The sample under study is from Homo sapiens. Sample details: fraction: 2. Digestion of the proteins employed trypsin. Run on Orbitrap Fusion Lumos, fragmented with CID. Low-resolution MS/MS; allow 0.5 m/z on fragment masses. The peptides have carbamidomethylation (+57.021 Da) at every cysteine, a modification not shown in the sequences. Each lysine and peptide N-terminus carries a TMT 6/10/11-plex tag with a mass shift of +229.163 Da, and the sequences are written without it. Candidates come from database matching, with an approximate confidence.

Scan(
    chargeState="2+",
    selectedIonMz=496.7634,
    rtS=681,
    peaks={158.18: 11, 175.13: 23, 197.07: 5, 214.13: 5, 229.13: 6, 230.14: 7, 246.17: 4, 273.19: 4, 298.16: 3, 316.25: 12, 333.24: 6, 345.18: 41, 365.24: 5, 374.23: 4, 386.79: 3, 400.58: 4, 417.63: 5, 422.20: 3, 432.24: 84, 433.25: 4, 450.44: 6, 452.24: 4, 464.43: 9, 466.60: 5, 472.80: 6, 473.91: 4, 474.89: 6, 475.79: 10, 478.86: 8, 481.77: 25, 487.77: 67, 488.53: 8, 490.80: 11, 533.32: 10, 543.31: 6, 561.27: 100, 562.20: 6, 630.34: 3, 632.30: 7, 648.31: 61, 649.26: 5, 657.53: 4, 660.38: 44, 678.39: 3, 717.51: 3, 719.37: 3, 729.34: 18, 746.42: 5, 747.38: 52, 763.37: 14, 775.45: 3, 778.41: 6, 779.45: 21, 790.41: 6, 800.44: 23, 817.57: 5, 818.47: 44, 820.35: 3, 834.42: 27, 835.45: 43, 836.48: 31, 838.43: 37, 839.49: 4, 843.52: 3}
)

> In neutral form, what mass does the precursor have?
Neutral mass: 991.512 Da; formula: (m/z − 1.00728) × 2.

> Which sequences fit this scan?
DSEVSAR (99%)

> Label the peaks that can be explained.
y1 175.13; y2 246.17; y3 333.24; y6 648.31; b1 345.18; b4 660.38; b5 747.38; b6 818.47; y1-NH3 158.18; y2-NH3 229.13; y6-H2O 630.34; b5-H2O 729.34; b6-H2O 800.44; a3 533.32; a4 632.30; a5 719.37; a6 790.41; y4 or b2 432.24; y5 or b3 561.27; p-H2O²⁺ 487.77; y6 M+1 649.26

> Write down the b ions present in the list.
b1, b4, b5 and b6.

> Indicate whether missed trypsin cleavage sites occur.
No site was missed.

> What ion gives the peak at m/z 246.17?
That peak, m/z 246.17, is y2: the last 2 residues (AR), charge 1+.

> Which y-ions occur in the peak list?
y1, y2, y3 and y6.